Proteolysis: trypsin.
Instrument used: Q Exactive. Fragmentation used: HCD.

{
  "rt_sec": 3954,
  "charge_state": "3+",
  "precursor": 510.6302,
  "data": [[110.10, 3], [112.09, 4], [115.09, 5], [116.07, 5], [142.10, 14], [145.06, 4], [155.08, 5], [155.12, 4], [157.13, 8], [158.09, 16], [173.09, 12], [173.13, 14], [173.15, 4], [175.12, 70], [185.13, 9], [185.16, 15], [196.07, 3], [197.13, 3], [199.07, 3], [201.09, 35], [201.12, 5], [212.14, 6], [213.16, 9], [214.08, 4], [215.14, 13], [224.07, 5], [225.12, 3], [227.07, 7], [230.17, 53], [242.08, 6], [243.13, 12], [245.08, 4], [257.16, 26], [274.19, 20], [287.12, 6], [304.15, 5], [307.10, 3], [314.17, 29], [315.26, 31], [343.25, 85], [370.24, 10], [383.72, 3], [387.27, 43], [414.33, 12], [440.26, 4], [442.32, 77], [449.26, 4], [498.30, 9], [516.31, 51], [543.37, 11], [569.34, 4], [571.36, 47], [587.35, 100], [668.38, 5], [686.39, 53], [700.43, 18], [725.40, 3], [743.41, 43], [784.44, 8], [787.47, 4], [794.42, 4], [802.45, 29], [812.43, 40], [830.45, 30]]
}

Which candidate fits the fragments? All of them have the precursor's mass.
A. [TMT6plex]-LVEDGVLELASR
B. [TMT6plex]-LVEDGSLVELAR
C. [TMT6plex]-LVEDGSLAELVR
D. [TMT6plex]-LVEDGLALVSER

The answer is C.

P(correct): 99%
Ions assigned: 112.09 imm(R-NH3), 145.06 GS internal, 157.13 LA-CO internal, 158.09 y1-NH3, 173.09 AE-CO internal, 173.13 SL-CO internal, 175.12 y1, 185.13 LA internal, 185.16 LV-CO internal, 201.09 AE internal, 201.12 SL internal, 213.16 LV internal, 215.14 EL-CO internal, 225.12 EL-H2O internal, 227.07 ED-H2O internal, 230.17 tag ion, 243.13 EL internal, 245.08 ED internal, 257.16 y2-NH3, 274.19 y2, 314.17 LAE internal, 315.26 a1, 343.25 b1, 370.24 y3-NH3, 387.27 y3, 414.33 a2, 442.32 b2, 498.30 y4-H2O, 516.31 y4, 543.37 a3, 569.34 y5-H2O, 571.36 b3, 587.35 y5, 668.38 b4-H2O, 686.39 b4, 700.43 y6, 725.40 b5-H2O, 743.41 b5, 787.47 y7, 802.45 a6, 812.43 b6-H2O, 830.45 b6